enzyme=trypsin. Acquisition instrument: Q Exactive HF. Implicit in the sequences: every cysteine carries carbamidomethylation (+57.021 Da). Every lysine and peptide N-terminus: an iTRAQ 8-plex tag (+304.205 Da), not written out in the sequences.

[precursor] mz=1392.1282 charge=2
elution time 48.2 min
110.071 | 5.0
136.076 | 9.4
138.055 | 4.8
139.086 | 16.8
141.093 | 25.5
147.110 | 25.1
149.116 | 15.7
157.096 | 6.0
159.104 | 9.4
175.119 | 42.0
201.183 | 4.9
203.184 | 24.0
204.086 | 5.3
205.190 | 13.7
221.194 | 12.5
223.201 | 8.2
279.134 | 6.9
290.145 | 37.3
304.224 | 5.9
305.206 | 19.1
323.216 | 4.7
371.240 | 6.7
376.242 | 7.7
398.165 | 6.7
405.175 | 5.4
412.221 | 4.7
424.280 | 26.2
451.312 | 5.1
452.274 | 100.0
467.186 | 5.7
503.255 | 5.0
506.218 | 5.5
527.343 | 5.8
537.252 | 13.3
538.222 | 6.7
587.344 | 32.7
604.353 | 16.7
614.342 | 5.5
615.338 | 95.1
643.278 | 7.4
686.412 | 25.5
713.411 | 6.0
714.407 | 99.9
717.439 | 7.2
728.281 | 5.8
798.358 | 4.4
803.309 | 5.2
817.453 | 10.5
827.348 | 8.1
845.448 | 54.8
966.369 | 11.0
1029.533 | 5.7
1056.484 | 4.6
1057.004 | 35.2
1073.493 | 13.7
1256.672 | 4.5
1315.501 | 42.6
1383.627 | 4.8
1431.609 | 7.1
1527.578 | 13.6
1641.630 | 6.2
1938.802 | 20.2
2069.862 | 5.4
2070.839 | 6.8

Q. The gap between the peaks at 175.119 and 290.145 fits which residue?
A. Taking the difference yields 115.026, in agreement with aspartate (D), residue mass 115.027.

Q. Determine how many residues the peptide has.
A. It has 20 residues.

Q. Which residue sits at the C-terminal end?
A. The residue is arginine (R).

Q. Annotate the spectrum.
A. 110.07 = immonium H | 136.08 = immonium Y | 175.12 = y1 | 290.15 = y2 | 405.18 = y3 | 412.22 = int PSIN | 424.28 = a1 | 452.27 = b1 | 506.22 = y4 | 587.34 = a2 | 615.34 = b2 | 643.28 = y5 | 686.41 = a3 | 714.41 = b3 | 803.31 = y6 | 817.45 = a4 | 845.45 = b4 | 966.37 = y7 | 1029.53 = b6 | 1256.67 = b8 | 1315.50 = y10 | 1383.63 = precursor-NH3++ | 1527.58 = y12 | 1641.63 = y13 | 1938.80 = y16 | 2069.86 = y17

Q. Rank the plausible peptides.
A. {"FYVMPSINPDGYEYCHTDDR": "99%"}

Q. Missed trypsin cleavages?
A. None were missed.